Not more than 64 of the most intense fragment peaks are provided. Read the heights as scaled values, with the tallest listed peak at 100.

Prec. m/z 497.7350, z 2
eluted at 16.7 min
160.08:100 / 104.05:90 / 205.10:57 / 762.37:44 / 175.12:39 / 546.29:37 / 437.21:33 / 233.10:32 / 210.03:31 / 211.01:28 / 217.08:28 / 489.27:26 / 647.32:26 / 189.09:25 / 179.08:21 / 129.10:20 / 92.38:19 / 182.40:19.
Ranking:
#1 MTDTGNVTR [0.99]
PTMs: none | Elemental formula: C38H67N13O16S | Theoretical neutral mass: 993.4549 Da | Mass error: +0.5 ppm | Intensity explained: 56% | Bonds covered: 4 of 8 | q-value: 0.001 | Protein match: Cell wall-associated serine protease PrtA (prtA, A0A0H2ZRA8) | Protein's organism: Streptococcus pneumoniae | Residues whose order the peaks leave open: M1-T2, D3-T4, N6-T8
Labelled peaks: immonium M 104.05 | y1 175.12 | int. TD-CO 189.09 | a2 205.10 | int. TD 217.08 | b2 233.10 | y4 489.27 | y5 546.29 | y7 762.37

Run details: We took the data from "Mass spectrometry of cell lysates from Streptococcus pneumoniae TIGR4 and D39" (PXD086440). Species in the dataset: Streptococcus pneumoniae TIGR4 and Streptococcus pneumoniae D39. Sample conditions: strain: D39; genotype: wild type; material: cell lysate; extract: size-exclusion fractions 4-5, >10 kDa, SDS-PAGE band. The digest was prepared with trypsin. The experiment used Q Exactive HF as its mass spectrometer.